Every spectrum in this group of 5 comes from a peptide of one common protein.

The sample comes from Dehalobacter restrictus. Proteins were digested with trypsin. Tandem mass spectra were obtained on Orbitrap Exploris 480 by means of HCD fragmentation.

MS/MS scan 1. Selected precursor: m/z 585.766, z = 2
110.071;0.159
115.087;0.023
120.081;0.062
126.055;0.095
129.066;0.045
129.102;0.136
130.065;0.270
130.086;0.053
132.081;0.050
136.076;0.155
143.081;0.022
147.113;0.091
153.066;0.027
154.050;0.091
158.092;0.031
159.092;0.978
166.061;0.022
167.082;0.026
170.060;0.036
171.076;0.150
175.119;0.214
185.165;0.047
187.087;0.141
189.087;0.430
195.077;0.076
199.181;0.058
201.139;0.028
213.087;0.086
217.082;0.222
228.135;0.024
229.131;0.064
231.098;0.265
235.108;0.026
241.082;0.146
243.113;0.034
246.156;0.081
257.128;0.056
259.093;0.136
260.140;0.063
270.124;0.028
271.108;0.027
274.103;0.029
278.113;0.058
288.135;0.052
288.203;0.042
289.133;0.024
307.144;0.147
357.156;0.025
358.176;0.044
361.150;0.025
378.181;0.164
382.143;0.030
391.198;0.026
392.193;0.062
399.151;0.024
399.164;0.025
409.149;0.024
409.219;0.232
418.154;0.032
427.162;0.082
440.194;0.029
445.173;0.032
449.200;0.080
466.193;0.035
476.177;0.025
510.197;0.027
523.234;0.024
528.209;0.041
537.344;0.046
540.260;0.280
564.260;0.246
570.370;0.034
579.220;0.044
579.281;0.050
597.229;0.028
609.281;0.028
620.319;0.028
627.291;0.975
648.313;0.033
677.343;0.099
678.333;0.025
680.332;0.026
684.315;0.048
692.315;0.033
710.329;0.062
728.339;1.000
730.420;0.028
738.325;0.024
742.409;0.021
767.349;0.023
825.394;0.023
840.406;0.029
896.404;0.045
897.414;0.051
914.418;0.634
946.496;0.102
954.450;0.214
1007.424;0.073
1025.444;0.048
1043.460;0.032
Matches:
  SEGGYIWAC(cam)K | 99%
Peaks accounted for: Imm-W 159.092 | a2 189.087 | y4 564.260 | b2 217.082 | y8 954.450 | y3 378.181 | Imm-Y 136.076 | y2 307.144 | y1-H2O 129.102 | y5 677.343 | y1 147.113 | int. GGY 278.113 | y1-NH3 130.086 | int. WAC(cam) 418.154 | b3 274.103 | y6 840.406 | int. GGYI 391.198 | b5-H2O 476.177 | y3-NH3 361.150 | y2-H2O 289.133
Likely also present: EEWTSMYAR, charge 2, m/z 586.76; its peaks: y1 175.119 | y2 246.156 | b2 259.093 | y3 409.219 | b3 445.173 | y4 540.260 | y5 627.291 | y6 728.339 | y7 914.418 | y8 1043.460

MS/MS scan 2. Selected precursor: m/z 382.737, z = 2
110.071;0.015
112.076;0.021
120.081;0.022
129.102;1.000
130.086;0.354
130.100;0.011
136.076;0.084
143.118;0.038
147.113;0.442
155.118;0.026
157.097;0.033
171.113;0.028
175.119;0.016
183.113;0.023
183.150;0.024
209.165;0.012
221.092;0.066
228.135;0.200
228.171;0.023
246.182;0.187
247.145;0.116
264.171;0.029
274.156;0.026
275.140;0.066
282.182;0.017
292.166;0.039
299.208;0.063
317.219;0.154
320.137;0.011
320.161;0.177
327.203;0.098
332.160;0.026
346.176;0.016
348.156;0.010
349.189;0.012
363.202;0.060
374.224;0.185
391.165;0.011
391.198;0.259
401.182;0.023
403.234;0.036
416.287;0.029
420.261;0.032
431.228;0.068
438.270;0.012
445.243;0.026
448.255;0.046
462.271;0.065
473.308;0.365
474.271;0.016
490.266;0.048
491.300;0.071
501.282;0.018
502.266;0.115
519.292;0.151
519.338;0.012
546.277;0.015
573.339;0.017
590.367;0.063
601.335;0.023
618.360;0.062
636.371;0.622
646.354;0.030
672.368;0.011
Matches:
  KYGVAVK | 99%
Peaks accounted for: y1-H2O 129.102 | y6 636.371 | y1 147.113 | y5 473.308 | y1-NH3 130.086 | int. YGVA 391.198 | int. GVA 228.135 | y2 246.182 | precursor-NH3 2+ 374.224 | int. YGV 320.161 | y3 317.219 | b5 519.292 | b5-NH3 502.266 | int. GVAV 327.203 | Imm-Y 136.076 | a5 491.300 | b4-NH3 431.228 | b2-NH3 275.140 | int. YG 221.092 | a6 590.367 | y3-H2O 299.208 | b6 618.360 | b4 448.255 | b2 292.166 | int. VA-CO 143.118 | int. GV 157.097 | a4 420.261 | a2 264.171 | y4 416.287 | int. VA 171.113 | b3-NH3 332.160 | b2-H2O 274.156 | y2-H2O 228.171 | b6-NH3 601.335 | b5-H2O 501.282 | b3 349.189

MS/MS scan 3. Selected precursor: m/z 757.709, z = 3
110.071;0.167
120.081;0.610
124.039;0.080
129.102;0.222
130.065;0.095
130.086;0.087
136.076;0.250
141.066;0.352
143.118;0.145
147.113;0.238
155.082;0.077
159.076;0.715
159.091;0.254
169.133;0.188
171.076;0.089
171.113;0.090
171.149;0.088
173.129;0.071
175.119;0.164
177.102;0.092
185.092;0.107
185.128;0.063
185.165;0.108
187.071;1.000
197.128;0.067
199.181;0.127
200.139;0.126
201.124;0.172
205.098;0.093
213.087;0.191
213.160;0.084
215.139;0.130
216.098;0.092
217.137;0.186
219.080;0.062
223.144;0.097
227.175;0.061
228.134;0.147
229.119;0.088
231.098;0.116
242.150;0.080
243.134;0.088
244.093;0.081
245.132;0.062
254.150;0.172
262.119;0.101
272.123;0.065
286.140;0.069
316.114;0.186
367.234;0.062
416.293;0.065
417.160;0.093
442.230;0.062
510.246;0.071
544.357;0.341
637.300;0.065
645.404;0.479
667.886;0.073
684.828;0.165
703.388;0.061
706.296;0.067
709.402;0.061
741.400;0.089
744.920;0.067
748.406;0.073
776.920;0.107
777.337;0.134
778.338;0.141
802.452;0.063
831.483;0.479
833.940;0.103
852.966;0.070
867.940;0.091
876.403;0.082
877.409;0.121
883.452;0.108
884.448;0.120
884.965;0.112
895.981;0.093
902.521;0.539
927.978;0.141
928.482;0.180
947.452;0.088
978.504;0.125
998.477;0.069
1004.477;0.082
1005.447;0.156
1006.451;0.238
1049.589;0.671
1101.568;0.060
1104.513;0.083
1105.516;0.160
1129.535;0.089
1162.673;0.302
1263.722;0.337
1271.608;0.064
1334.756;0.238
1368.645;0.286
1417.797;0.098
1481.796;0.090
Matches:
  GEETSTNAM(ox)ATLFAWTGALRK | 99%
Peaks accounted for: b2 187.071 | a2 159.076 | y9 1049.589 | Imm-F 120.081 | y8 902.521 | y6 645.404 | y7 831.483 | y5 544.357 | y11 1263.722 | y10 1162.673 | Imm-W 159.091 | y12 1334.756 | y1 147.113 | y1-H2O 129.102 | int. ET-H2O 213.087 | b3 316.114 | y17 2+ isotope 928.482 | y17 2+ 927.978 | int. TL 215.139 | y3-NH3 2+ 200.139 | y18 2+ 978.504 | int. ET 231.098 | y14 2+ 776.920 | y15 2+ 833.940 | y13-CH4SO 1417.797 | b4 417.160 | y17-CH4SO 2+ 895.981 | int. TN 216.098 | y13 1481.796 | y13 2+ 741.400 | y1-NH3 130.086 | int. GAL 242.150 | y12 2+ 667.886 | y14-CH4SO 2+ 744.920 | int. TL-H2O 197.128 | y3 416.293 | int. AL 185.128 | int. AM(ox) 219.080 | y13-CH4SO 2+ 709.402

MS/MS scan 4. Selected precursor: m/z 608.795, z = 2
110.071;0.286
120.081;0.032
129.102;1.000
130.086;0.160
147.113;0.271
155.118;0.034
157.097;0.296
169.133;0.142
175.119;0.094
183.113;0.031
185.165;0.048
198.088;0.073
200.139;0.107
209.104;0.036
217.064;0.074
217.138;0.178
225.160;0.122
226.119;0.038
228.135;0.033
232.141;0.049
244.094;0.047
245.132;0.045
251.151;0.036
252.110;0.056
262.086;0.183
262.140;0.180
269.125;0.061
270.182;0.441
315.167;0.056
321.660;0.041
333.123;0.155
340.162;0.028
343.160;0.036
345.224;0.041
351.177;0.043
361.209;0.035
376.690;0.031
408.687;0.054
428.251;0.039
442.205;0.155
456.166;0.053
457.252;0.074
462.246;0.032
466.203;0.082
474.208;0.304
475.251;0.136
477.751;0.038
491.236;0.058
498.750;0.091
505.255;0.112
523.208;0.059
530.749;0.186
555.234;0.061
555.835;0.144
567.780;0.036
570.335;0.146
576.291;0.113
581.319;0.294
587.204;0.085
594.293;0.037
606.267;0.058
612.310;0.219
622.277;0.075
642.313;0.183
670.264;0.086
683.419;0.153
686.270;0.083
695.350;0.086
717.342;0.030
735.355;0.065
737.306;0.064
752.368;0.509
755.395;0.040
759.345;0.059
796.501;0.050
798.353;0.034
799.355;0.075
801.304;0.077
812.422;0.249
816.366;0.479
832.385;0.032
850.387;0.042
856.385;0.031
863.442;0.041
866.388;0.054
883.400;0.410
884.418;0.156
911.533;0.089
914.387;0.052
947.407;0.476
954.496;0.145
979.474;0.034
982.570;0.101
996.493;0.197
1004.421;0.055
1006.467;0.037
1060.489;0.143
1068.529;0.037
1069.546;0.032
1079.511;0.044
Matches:
  GVIMGM(ox)HNVDK | 99%
Peaks accounted for: a2 129.102 | y7-CH4SO 752.368 | y7 816.366 | y8 947.407 | b3 270.182 | y8 2+ 474.208 | b2 157.097 | Imm-H 110.071 | y1 147.113 | y5 612.310 | y9-CH4SO 996.493 | y9 2+ 530.749 | y2 262.140 | int. IM-CO 217.138 | y1-NH3 130.086 | y8-CH4SO 2+ 442.205 | y9 1060.489 | y4 475.251 | y9-CH4SO 2+ 498.750 | y6-CH4SO 695.350 | int. HNVD 466.203 | y6 759.345 | int. HN 252.110 | y7 2+ 408.687 | int. GM(ox)HN 456.166 | int. IM 245.132 | int. HNV 351.177 | y3 361.209 | y7-H2O 798.353 | y7-CH4SO 2+ 376.690 | b8 856.385

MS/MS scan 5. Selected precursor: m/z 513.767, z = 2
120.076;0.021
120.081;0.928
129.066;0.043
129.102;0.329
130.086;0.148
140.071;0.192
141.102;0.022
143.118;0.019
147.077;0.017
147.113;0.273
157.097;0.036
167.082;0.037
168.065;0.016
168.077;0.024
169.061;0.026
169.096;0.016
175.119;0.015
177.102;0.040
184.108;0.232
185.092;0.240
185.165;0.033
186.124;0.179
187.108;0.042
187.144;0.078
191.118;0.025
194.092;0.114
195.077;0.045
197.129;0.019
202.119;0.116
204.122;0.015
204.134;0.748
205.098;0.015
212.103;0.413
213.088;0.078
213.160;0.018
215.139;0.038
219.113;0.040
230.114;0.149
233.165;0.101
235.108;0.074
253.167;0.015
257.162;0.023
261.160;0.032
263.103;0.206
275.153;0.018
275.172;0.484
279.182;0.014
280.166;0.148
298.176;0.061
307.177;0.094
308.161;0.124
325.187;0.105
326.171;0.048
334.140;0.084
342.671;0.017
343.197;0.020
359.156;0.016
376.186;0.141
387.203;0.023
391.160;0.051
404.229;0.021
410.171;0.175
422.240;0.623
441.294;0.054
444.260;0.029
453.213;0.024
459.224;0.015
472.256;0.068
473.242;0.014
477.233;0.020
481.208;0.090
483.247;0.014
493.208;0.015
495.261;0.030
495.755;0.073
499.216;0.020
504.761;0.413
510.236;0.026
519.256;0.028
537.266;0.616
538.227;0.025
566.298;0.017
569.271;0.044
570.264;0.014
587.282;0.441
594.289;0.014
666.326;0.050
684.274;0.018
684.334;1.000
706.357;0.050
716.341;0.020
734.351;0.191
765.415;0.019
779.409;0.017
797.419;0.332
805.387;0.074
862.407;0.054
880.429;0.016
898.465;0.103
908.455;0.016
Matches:
  QTIFDFAGK | 99%
Peaks accounted for: y6 684.334 | Imm-F 120.081 | y2 204.134 | y4 422.240 | y5 537.266 | y3 275.172 | b5-H2O 587.282 | b2-H2O 212.103 | precursor-H2O 2+ 504.761 | y7 797.419 | y1-H2O 129.102 | y1 147.113 | int. FD 263.103 | b6-H2O 734.351 | y2-H2O 186.124 | int. FDF 410.171 | b2 230.114 | y1-NH3 130.086 | int. IFD 376.186 | a2 202.119 | b3-H2O 325.187 | y8 898.465 | int. IF-CO 233.165 | int. FDFA 481.208 | int. DFA 334.140 | b2-NH3 213.088 | int. TI-CO 187.144 | int. FD-CO 235.108 | b7-H2O 805.387 | b4-H2O 472.256 | b8-H2O 862.407 | int. DFAG 391.160 | y6-H2O 666.326 | b3-NH3 326.171 | int. AG 129.066 | y2-NH3 187.108 | int. FA 219.113 | int. TI 215.139 | int. IF 261.160 | y5-H2O 519.256 | int. FA-CO 191.118 | y3-H2O 257.162 | y4-H2O 404.229 | int. TIFD 477.233 | b3 343.197 | int. TI-H2O 197.129 | y6 2+ 342.671 | y7-H2O 779.409 | b4-NH3 473.242

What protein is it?
Isocitrate dehydrogenase [NADP] (GQ588_09790, A0A857DJC6).

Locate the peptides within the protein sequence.
KYGVAVK (66-72), QTIFDFAGK (166-174), GVIMGMHNVDK (175-185), SEGGYIWACK (259-268), GEETSTNAMATLFAWTGALRK (319-339).

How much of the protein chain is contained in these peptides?
58 of 403 residues, which is 14%.